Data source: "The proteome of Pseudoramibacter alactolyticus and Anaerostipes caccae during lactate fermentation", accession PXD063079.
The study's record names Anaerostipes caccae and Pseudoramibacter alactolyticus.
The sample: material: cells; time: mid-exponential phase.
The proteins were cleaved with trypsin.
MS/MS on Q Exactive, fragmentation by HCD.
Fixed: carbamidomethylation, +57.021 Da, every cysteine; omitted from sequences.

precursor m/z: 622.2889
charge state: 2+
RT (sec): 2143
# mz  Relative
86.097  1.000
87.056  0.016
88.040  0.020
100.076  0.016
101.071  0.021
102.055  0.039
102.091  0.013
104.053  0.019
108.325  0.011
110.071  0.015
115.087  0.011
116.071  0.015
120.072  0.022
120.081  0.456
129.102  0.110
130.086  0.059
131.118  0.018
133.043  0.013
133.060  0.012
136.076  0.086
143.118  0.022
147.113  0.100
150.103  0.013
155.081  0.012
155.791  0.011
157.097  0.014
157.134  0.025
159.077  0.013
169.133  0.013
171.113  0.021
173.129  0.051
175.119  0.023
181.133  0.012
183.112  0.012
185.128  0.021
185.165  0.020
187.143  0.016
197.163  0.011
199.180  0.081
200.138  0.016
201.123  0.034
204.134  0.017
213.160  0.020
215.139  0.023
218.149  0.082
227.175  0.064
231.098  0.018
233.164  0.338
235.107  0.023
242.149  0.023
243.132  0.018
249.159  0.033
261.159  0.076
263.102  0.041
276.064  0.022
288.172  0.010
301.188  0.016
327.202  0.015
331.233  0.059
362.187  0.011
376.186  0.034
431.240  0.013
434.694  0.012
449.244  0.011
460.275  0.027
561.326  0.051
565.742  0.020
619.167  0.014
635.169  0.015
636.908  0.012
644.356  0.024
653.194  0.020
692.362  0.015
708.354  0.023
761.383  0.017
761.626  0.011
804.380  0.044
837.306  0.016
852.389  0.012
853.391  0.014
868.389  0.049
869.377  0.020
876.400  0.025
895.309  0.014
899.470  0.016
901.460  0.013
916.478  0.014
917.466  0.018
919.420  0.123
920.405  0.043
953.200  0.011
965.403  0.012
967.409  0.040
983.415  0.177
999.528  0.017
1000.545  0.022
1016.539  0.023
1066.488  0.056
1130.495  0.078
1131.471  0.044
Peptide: IFDCM(+15.99)TELAK
Match probability: 0.99
Molecular formula: C53H86N12O18S2; Calculated monoisotopic mass: 1242.5624 Da; Precursor mass error: +0.6 ppm; Intensity explained: 69%; Bond coverage: 9 of 9; Source protein: 4Fe-4S Mo/W bis-MGD-type domain-containing protein (HMP0721_2296, E6MJW1); Residues: 77-86; Precursor neutral mass: 1242.563 Da
Fragment ions:
147.11,y1
218.15,y2
331.23,y3
460.28,y4
561.33,y5
708.35,y6
868.39,y7
434.69,y7++
983.42,y8
565.74,y9++
261.16,b2
376.19,b3
129.10,y1-H2O
130.09,y1-NH3
200.14,y2-H2O
201.12,y2-NH3
644.36,y6-CH4SO
919.42,y8-CH4SO
965.40,y8-H2O
1066.49,y9-CH4SO
233.16,a2
157.13,int(LA-CO)
185.13,int(LA)
215.14,int(EL-CO)
231.10,int(TE)
235.11,int(FD-CO)
243.13,int(EL)
263.10,int(FD)
276.06,int(DC)
86.10,immonium L/I
88.04,immonium D
102.06,immonium E
104.05,immonium M
120.08,immonium F
133.04,immonium C(cam)